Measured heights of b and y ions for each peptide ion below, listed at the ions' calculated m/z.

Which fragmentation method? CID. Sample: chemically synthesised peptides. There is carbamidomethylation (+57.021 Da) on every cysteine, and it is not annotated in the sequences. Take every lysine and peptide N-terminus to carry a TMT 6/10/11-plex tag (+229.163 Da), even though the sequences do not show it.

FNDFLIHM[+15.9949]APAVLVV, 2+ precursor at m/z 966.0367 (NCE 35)
857.963|100.0 b13++
907.497|74.0 b14++
801.421|66.0 b12++
667.842|29.0 b9++
751.887|22.0 b11++
979.545|17.0 b6+
1334.677|16.0 b9+
606.308|13.0 b3+
866.461|13.0 b5+
1116.604|12.0 b7+
632.323|11.0 b8++
1263.639|7.0 b8+
597.397|5.0 y6+
1325.765|5.0 y12+
558.806|4.0 b7++
753.377|4.0 b4+
716.368|2.0 b10++
1065.613|1.0 y10+

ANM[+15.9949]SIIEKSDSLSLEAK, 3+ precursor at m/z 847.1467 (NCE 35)
825.942|100.0 b11++
782.426|6.0 b10++
976.588|5.0 y7+
768.456|3.0 y10++
447.313|2.0 y2+
776.472|2.0 y5+
1047.064|2.0 b15++
576.355|1.0 y3+
889.556|1.0 y6+

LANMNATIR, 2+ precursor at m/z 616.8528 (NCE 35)
890.451|100.0 y8+
230.648|56.0 y4++
343.254|54.0 b1+
945.503|50.0 b7+
844.455|44.0 b6+
819.414|40.0 y7+
1058.587|37.0 b8+
528.334|33.0 b3+
414.291|31.0 b2+
773.418|28.0 b5+
460.288|25.0 y4+
659.375|25.0 b4+
574.331|13.0 y5+
705.371|12.0 y6+
175.119|8.0 y1+
288.203|4.0 y2+
389.251|4.0 y3+
353.189|1.0 y6++

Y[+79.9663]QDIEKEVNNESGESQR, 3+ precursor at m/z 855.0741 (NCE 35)
924.468|100.0 y14++
716.285|62.0 b3+
803.405|40.0 y12++
829.369|26.0 b4+
772.394|24.0 b8++
722.860|23.0 b7++
1087.506|23.0 b14++
950.958|20.0 b11++
663.306|18.0 y6+
1195.052|18.0 b16++
906.391|15.0 y8+
958.412|15.0 b5+
1020.434|15.0 y9+
1119.503|13.0 y10+
658.339|11.0 b6++
886.437|10.0 b10++
390.210|9.0 y3+
792.348|7.0 y7+
1046.011|7.0 y16++
867.926|6.0 y13++
1248.545|6.0 y11+
576.274|5.0 y5+
601.258|5.0 b2+
981.982|5.0 y15++
473.200|3.0 b1+
1131.022|3.0 b15++
303.178|2.0 y2+
519.252|2.0 y4+
994.474|2.0 b12++
1022.985|2.0 b13++
1315.670|1.0 b6+

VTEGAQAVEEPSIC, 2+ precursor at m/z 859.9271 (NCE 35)
1243.637|100.0 b10+
476.217|54.0 y4+
985.552|39.0 b8+
1114.594|36.0 b9+
734.303|24.0 y6+
605.260|22.0 y5+
815.446|19.0 b6+
833.371|9.0 y7+
687.387|6.0 b5+
886.483|6.0 b7+
1540.806|6.0 b13+
329.239|4.0 b1+
904.408|4.0 y8+
1427.722|4.0 b12+
292.133|3.0 y2+
559.329|3.0 b3+
1032.467|3.0 y9+
1390.615|3.0 y13+
1160.525|2.0 y11+
379.165|1.0 y3+
1103.504|1.0 y10+
1289.568|1.0 y12+
1340.690|1.0 b11+

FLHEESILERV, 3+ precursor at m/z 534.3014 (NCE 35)
516.314|100.0 y4+
486.753|80.0 b6++
443.237|74.3 b5++
378.716|71.4 b4++
490.323|60.0 b2+
716.430|60.0 y6+
314.194|54.3 b3++
627.382|45.7 b3+
845.473|34.3 y7+
629.398|28.6 y5+
403.230|22.9 y3+
974.515|17.1 y8+
274.187|11.4 y2+
377.239|11.4 b1+
599.837|11.4 b8++
543.295|8.6 b7++
315.203|5.7 y5++
423.240|5.7 y7++
487.761|5.7 y8++
556.291|5.7 y9++
664.358|5.7 b9++
742.409|5.7 b10++
756.424|5.7 b4+

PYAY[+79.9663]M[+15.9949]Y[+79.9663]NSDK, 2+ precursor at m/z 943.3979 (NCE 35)
376.276|100.0 y1+
1510.520|76.0 b9+
935.407|59.0 y5+
490.286|46.0 b2+
561.323|33.0 b3+
804.353|26.0 b4+
1396.510|23.0 y8+
491.303|18.0 y2+
1325.472|17.0 y7+
1308.461|15.0 b7+
578.335|14.0 y3+
1082.443|12.0 y6+
692.378|10.0 y4+
1194.418|8.0 b6+
1559.573|4.0 y9+
1395.493|3.0 b8+
541.725|2.0 y6++
663.240|2.0 y7++
951.388|2.0 b5+

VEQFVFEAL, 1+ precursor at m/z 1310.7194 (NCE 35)
1108.588|100.0 b7+
1179.625|82.0 b8+
832.477|63.0 b5+
979.545|44.0 b6+
733.408|42.0 b4+
586.340|20.0 b3+
458.281|9.0 b2+

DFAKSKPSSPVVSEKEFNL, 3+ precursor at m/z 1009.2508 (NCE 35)
966.082|100.0 b12++
682.929|39.0 b6++
1390.778|23.0 y10+
879.514|21.0 y5+
1095.588|20.0 y7+
818.487|19.0 b9++
1661.895|17.0 y13+
916.548|15.0 b11++
1341.278|15.0 y18++
1194.657|12.0 y8+
774.971|11.0 b8++
920.561|11.0 b4+
1053.596|8.0 y15++
1074.119|8.0 b14++
345.197|7.0 b1+
1232.225|7.0 y16++
1364.850|6.0 b6+
831.451|5.0 y13++
867.014|5.0 b10++
1267.744|5.0 y17++
1477.810|4.0 y11+
492.266|3.0 b2+
563.303|3.0 b3+
731.455|3.0 b7++
1293.725|3.0 y9+
460.784|2.0 b4++
504.300|2.0 b5++
1317.270|2.0 b16++
695.893|1.0 y10++
739.409|1.0 y11++
782.925|1.0 y12++
1252.748|1.0 b15++
1548.935|1.0 b8+
1635.967|1.0 b9+